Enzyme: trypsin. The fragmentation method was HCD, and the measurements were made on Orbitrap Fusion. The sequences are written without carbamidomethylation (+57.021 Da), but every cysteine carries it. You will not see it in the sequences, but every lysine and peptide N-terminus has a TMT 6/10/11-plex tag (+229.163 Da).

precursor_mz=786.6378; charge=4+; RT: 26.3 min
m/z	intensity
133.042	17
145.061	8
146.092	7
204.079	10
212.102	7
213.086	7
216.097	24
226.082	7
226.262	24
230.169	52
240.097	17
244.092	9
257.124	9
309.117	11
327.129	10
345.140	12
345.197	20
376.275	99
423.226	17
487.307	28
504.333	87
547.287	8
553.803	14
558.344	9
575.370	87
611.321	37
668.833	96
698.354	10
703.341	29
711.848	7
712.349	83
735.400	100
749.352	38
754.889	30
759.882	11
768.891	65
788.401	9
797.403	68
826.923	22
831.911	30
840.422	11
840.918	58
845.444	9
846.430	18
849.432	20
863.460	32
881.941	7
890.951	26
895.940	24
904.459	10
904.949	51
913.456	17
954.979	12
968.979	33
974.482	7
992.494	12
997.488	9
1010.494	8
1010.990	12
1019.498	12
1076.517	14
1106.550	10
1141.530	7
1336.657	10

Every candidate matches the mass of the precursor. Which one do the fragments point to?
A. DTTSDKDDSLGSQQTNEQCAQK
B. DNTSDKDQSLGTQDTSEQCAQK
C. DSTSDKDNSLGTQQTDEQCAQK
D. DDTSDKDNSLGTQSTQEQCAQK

It's A: DTTSDKDDSLGSQQTNEQCAQK. Compare the matched b and y ions: 22 for A, 9 for B, 13 for C and 9 for D.

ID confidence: 99%
Ions assigned:
376.275 y1+
504.333 y2+
575.370 y3+
735.400 y4+
863.460 y5+
992.494 y6+
1106.550 y7+
345.197 b1+
547.287 b3+
749.352 b5+
553.803 b6++
611.321 b7++
1336.657 b8+
668.833 b8++
712.349 b9++
768.891 b10++
797.403 b11++
840.918 b12++
904.949 b13++
968.979 b14++
1019.498 b15++
1076.517 b16++
487.307 y2-NH3+
558.344 y3-NH3+
846.430 y5-NH3+
974.482 y6-H2O+
703.341 b9-H2O++
759.882 b10-H2O++
788.401 b11-H2O++
831.911 b12-H2O++
895.940 b13-H2O++
1010.494 b15-H2O++
1010.990 b15-NH3++
145.061 int(GS)
216.097 int(SQ)
226.082 int(NE-H2O)
244.092 int(NE)
257.124 int(QQ)
327.129 int(TNE-H2O)
345.140 int(TNE)
133.042 imm(C(cam))
230.169 intact tag